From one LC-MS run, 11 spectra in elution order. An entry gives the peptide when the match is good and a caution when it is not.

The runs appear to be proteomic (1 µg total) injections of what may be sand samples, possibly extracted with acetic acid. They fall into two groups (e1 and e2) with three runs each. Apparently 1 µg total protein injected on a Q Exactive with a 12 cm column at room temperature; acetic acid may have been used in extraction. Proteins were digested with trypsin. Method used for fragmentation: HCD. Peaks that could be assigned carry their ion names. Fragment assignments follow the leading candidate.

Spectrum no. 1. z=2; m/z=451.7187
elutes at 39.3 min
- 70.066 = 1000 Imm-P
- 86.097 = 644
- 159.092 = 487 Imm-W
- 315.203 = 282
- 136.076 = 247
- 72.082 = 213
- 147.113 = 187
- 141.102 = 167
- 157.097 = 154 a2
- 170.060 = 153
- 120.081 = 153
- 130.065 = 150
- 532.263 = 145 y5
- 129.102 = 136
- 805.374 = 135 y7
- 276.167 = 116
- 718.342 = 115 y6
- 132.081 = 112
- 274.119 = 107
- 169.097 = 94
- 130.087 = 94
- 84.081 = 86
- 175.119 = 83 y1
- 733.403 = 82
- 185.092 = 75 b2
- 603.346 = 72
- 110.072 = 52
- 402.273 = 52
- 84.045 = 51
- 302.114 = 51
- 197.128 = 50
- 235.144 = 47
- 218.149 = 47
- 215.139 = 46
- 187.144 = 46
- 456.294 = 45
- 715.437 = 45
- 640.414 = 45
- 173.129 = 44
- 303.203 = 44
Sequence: PSWGGWGR 0.75

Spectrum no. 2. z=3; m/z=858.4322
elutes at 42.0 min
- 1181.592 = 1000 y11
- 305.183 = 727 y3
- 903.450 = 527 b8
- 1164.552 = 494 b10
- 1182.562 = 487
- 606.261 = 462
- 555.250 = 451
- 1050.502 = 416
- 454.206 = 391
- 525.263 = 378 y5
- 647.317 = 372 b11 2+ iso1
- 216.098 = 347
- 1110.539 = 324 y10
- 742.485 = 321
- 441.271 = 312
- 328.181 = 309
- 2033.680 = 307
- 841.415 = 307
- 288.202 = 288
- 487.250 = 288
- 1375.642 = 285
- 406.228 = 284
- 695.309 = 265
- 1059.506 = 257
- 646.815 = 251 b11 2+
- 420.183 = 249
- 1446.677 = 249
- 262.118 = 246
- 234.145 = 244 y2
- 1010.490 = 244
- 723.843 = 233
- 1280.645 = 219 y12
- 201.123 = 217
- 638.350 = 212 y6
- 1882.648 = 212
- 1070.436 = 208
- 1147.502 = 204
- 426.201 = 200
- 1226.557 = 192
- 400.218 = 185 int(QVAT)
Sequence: KPIYTNGEFNQVATNEQLGYASK picked at isotope +1 0.90
Modifications: none
Chemical formula: C114H174N30O38
Cleavages seen: 9 of 22

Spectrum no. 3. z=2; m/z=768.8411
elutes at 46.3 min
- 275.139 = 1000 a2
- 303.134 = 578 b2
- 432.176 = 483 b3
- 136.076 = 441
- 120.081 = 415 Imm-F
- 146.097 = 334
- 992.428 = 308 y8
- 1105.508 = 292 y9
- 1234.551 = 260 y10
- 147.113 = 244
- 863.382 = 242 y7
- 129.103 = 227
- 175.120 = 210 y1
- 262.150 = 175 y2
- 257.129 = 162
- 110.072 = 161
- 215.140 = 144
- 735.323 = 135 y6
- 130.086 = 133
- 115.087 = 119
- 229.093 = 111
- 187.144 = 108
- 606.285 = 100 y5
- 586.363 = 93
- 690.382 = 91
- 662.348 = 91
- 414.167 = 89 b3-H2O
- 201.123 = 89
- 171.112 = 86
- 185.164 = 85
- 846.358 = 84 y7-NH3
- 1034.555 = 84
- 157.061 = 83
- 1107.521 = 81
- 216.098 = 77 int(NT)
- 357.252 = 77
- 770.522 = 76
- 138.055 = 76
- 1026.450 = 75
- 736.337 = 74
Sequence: (+26.02)-EFELEQENTESR 0.85
Modifications: an acetaldehyde adduct on the N-terminus
Cleavages seen: 8 of 11

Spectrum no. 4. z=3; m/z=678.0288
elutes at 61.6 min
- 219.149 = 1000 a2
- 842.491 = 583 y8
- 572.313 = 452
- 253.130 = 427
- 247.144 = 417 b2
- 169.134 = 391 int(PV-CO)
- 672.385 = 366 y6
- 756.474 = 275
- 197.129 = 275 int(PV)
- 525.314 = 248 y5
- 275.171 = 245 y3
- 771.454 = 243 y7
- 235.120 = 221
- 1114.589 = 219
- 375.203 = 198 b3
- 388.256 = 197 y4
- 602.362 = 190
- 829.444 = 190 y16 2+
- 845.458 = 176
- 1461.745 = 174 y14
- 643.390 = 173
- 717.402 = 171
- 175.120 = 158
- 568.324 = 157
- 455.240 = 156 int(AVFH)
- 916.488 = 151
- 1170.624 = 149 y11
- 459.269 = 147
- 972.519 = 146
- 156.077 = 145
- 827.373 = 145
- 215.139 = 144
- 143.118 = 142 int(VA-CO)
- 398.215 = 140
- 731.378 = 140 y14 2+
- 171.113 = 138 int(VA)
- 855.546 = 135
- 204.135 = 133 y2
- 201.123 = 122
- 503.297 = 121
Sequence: FVQPVSGFDNVAVFHIAGK 0.99
Modifications: none
Chemical formula: C96H142N24O25
Cleavages seen: 11 of 18

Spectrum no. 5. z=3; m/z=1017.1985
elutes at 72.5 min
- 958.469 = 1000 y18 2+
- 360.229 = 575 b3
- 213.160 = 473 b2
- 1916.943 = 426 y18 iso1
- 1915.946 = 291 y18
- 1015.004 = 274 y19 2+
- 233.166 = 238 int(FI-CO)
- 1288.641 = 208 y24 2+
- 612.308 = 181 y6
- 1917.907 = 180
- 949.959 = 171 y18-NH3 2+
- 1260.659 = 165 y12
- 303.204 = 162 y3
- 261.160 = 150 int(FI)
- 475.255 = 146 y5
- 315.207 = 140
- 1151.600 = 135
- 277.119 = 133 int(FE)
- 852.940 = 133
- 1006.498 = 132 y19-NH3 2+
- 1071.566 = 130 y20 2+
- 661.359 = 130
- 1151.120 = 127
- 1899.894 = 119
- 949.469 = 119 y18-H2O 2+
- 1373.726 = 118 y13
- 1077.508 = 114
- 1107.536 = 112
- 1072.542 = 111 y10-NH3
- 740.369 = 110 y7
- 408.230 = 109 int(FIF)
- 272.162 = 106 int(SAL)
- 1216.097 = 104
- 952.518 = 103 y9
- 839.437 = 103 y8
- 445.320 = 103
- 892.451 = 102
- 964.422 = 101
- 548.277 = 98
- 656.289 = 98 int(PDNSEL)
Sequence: IVFIFESALLPDNSELGNHLVQHGDGVK picked at isotope +1 0.99
Modifications: none
Chemical formula: C138H214N36O42
Cleavages seen: 14 of 27

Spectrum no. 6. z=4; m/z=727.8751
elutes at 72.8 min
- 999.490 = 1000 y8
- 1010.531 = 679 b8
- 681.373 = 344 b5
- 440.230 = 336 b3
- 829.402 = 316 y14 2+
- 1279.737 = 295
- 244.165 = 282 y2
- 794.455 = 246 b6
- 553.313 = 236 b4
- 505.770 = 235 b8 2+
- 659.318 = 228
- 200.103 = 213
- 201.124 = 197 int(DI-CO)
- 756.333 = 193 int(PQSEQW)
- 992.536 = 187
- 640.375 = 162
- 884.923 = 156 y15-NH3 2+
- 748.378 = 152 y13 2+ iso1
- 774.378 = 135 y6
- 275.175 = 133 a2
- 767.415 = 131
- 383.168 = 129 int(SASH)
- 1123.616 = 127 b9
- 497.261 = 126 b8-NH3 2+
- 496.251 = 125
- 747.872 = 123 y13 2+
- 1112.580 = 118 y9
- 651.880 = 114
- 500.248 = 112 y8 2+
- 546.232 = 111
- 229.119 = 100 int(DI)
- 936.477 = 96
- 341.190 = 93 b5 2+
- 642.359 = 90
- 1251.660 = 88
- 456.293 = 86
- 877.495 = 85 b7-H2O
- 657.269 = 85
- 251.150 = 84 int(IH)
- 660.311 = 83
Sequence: (+26.02)-YIHLQLTDIQYSASHIPQSEQWPK 0.80

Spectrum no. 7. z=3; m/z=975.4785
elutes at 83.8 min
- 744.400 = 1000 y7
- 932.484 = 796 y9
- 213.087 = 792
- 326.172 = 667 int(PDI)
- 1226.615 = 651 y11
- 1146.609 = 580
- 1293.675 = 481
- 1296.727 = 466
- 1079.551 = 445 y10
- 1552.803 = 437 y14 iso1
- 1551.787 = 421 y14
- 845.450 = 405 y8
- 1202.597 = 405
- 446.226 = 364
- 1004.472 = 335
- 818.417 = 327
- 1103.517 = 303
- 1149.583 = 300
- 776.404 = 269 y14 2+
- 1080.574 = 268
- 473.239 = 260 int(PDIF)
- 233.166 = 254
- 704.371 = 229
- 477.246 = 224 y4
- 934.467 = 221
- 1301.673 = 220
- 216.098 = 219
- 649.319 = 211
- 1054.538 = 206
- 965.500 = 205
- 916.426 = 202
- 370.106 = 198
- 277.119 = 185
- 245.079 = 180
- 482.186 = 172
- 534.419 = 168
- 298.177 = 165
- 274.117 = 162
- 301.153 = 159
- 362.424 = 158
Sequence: TSASN(+0.98)GLEIDVDAVPDIFFSTPAVSTNR 0.90
Modifications: deamidation on N5
Chemical formula: C127H198N32O47
Cleavages seen: 7 of 27

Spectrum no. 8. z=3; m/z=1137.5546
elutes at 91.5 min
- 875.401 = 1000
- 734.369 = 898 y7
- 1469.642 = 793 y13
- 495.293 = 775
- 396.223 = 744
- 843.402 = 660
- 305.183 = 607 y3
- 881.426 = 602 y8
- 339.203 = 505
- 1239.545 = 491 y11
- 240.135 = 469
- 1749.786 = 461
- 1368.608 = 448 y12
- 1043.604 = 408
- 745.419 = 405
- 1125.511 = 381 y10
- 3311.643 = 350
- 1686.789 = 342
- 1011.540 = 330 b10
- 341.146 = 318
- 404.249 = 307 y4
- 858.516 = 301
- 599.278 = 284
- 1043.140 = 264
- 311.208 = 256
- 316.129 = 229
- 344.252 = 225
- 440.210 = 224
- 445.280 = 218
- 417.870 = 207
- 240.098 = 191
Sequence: VLNNSEILGAVQQAFADGLTENDEFSQDVSAK picked at isotope +1 0.85
Modifications: none
Chemical formula: C146H229N39O55
Cleavages seen: 9 of 31

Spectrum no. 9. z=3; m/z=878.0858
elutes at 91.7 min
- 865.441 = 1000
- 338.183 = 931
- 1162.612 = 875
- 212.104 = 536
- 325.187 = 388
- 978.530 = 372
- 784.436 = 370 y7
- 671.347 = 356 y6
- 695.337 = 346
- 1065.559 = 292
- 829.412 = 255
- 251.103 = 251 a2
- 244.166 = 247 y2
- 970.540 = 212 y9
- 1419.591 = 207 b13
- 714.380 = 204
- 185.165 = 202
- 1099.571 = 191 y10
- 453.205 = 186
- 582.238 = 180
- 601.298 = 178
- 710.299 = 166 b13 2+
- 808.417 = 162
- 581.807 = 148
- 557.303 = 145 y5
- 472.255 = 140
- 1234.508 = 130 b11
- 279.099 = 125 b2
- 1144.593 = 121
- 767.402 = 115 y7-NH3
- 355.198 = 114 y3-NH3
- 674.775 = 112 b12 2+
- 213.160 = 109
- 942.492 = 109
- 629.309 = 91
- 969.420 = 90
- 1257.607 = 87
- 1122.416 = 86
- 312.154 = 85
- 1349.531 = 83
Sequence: DYTADEMHSALNALESVLNGQQPK picked at isotope +1 0.90
Modifications: none
Chemical formula: C111H175N31O41S
Cleavages seen: 10 of 23

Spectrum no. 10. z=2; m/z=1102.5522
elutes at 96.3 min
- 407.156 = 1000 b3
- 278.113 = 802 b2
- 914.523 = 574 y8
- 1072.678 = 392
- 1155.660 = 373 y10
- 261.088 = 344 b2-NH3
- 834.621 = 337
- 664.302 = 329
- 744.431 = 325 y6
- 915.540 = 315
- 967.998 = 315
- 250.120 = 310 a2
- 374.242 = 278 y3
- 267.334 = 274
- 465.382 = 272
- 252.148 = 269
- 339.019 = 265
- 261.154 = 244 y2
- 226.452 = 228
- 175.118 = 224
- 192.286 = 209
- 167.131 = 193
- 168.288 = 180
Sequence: NYEYYDSLLQGIIQELNK picked at isotope +1 0.90
Modifications: none
Chemical formula: C100H151N23O33
Cleavages seen: 7 of 17

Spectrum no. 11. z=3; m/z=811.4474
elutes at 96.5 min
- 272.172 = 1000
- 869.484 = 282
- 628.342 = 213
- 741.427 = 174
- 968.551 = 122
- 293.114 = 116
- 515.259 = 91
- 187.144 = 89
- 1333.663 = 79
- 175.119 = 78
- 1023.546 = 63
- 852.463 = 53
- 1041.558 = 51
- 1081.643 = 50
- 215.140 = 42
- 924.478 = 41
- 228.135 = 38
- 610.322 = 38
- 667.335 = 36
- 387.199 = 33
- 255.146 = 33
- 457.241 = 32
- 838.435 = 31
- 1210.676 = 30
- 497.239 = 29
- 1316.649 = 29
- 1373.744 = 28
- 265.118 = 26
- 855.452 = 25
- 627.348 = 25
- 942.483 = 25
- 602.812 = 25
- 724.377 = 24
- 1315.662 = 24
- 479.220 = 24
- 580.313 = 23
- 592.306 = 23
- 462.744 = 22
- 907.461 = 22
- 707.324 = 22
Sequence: not identified